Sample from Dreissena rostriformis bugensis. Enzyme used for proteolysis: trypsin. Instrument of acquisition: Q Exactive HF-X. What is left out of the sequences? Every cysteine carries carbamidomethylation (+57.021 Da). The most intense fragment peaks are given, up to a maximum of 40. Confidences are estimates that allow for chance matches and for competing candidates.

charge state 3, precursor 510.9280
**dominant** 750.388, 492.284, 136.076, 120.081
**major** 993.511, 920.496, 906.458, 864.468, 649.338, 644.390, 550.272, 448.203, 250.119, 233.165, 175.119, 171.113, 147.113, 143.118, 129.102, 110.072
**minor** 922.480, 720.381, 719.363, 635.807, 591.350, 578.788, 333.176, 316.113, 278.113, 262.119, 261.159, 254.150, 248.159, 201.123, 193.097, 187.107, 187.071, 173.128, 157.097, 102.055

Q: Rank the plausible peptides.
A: LFNYEGYNINRK
P(correct): 0.99
Other possibilities: none found

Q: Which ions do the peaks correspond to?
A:
y1 147.113
y7 864.468
y8 993.511
y9²⁺ 578.788
y10²⁺ 635.807
b2 261.159
y1-H2O 129.102
a2 233.165
immonium E 102.055
immonium F 120.081
immonium Y 136.076